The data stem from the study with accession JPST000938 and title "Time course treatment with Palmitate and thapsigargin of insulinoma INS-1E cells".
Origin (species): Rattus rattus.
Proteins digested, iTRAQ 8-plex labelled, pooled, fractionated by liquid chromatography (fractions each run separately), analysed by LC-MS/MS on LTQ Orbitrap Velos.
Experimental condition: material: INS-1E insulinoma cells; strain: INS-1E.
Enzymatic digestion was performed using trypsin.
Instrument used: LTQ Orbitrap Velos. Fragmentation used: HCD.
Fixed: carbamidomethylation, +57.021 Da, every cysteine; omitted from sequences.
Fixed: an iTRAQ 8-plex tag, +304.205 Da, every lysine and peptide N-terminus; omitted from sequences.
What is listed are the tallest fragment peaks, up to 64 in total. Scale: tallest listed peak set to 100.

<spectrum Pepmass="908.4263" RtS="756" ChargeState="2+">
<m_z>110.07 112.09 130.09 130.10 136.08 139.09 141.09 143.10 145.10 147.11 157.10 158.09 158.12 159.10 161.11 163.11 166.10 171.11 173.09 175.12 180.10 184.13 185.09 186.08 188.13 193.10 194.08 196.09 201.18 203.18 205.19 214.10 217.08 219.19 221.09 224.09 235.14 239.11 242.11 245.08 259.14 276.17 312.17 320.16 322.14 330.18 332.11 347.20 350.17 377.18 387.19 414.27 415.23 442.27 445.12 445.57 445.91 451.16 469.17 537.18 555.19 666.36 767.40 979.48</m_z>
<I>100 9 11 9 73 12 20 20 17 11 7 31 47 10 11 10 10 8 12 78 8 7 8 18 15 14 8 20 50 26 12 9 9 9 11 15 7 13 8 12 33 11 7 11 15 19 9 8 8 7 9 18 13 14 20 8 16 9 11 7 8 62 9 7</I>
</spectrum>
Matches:
1. HTDDEM(+15.99)TGYVATR (prob. 0.99)
Mods: oxidation on M6; Formula: C68[13C]7H118N21[15N]O28S; Calculated mass: 1814.8412 Da; Error: -1.7 ppm; Explained intensity: 52%; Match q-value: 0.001; From protein: Mitogen-activated protein kinase 14 (Mapk14, P70618); Position in protein: 174-186; Neutral mass: 1814.838 Da; Order not fixed by the main ion series: T2-M6, G8-V10
Interpreted peaks:
110.07	immonium H
112.09	immonium R-NH3
136.08	immonium Y
158.09	y1-NH3
171.11	internal VA
173.09	internal AT
175.12	y1
193.10	internal GY-CO
217.08	internal TD
221.09	internal GY
245.08	internal DE
259.14	y2-NH3
276.17	y2
320.16	internal GYV
322.14	internal TGY
330.18	y3-NH3
332.11	internal TDD
347.20	y3
414.27	a1
442.27	b1
469.17	internal M(+15.99)TGY
666.36	y6
767.40	y7
979.48	y9-CH4SO